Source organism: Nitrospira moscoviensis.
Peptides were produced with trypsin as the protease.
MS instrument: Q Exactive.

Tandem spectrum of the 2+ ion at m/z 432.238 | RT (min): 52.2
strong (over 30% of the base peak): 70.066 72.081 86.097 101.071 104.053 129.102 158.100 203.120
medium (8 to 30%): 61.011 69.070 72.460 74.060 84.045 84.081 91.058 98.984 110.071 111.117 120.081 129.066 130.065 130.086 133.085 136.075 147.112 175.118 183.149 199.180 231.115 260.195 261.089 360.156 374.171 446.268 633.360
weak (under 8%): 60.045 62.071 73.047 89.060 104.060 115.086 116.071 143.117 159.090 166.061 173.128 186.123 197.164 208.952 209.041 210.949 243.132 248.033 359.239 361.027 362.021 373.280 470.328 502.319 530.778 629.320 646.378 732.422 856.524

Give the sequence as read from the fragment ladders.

Precursor: m/z 432.238; charge: 2+; neutral mass: 862.461 Da.

From the C-terminus, the y series, with water plus one proton (19.018) as its origin:
y1 147.112: +128.094 = K
y2 260.195: +113.083 = L/I
y3 373.280: +113.085 = L/I
y4 502.319: +129.039 = E
y5 633.360: +131.041 = M
y6 732.422: +99.062 = V
From the last y ion up to MH+: 131.05 = M

The peptide that matches is MVMELLK, with a calculated mass of 862.466 Da. Telling L from I takes more than these masses.

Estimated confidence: near certain, 99%
Assignments: 147.112 y1 | 260.195 y2 | 373.280 y3 | 502.319 y4 | 633.360 y5 | 732.422 y6 | 231.115 b2 | 129.102 y1-H2O | 130.086 y1-NH3 | 203.120 a2 | 360.156 int VME | 374.171 int MEL | 72.081 imm(V) | 84.045 imm(E-H2O) | 84.081 imm(K-NH3) | 86.097 imm(L/I) | 104.053 imm(M)